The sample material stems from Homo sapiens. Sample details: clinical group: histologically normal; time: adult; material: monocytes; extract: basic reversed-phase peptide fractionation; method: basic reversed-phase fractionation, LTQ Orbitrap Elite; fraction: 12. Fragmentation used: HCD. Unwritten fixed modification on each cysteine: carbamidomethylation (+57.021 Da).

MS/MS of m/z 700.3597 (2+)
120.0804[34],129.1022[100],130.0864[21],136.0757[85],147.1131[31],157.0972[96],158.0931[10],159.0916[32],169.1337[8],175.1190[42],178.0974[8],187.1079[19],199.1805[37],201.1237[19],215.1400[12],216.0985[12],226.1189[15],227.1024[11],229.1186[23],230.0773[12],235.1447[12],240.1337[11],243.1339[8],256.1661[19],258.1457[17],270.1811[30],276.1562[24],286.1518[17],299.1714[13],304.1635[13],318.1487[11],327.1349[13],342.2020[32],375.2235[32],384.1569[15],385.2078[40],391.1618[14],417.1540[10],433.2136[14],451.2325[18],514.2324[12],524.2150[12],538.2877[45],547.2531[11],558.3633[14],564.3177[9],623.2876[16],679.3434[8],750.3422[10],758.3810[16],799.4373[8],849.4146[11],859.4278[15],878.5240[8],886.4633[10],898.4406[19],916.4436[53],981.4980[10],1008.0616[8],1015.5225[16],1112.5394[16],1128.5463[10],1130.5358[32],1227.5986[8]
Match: [Carbamyl]-LIDVGTGYYVEK
ID confidence: almost certain
Alternatives: none in contention
Calculated mass: 1398.7031 Da
Mass error: +1.2 ppm
Backbone bonds with an ion: 10 of 11
Source protein: Prefoldin subunit 5 (PFDN5, Q99471)
Residues: 83-94
Organism: Homo sapiens
Residues whose order the peaks leave open: G7-Y8
Peaks accounted for: a1 = 129.1022; y1-17 = 130.0864; imm Y = 136.0757; y1 = 147.1131; b1 = 157.0972; ID-28 internal = 201.1237; GTG internal = 216.0985; ID internal = 229.1186; y2-18 = 258.1457; b2 = 270.1811; y2 = 276.1562; YY internal = 327.1349; y3 = 375.2235; GYY internal = 384.1569; b3 = 385.2078; y4 = 538.2877; y6 = 758.3810; y7 = 859.4278; y8-18 = 898.4406; y8 = 916.4436; y9 = 1015.5225; y10-18 = 1112.5394; y10 = 1130.5358